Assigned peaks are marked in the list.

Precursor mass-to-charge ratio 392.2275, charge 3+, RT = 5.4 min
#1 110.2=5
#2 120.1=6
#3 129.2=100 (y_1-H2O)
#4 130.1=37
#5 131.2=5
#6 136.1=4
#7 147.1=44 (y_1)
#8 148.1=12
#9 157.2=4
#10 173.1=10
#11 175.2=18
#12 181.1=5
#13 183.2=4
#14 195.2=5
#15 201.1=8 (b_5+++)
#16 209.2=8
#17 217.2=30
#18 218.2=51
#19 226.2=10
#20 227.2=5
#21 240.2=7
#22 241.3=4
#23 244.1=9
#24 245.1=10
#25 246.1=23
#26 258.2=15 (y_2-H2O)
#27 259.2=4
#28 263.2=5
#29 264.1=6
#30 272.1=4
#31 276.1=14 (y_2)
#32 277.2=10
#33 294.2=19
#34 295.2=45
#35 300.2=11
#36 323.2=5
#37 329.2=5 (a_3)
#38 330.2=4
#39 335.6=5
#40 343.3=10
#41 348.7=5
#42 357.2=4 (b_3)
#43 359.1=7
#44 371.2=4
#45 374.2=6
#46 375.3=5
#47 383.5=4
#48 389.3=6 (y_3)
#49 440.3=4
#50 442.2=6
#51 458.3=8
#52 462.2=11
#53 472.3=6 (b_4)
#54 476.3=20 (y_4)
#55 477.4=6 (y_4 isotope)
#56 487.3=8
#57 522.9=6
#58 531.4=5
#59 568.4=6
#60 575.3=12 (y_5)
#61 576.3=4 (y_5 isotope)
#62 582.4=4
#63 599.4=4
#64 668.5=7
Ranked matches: {"IKDDKVSLEK": "99%"}
Modified residues: none | Calculated mass: 1173.6605 Da | Cleavages seen: 7 of 9 | Source protein: Uncharacterized oxidoreductase YdhV (ydhV, P76192) | Location: 125-134 | Protein's organism: Escherichia coli | Measured neutral mass: 1173.661 Da

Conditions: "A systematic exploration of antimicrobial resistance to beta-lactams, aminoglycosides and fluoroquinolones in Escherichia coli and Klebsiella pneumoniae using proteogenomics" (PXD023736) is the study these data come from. Sample: Escherichia coli. The digesting enzyme was trypsin. The spectra come from Orbitrap Fusion Lumos, and fragmentation was by HCD. Low-resolution MS/MS; allow 0.5 m/z on fragment masses.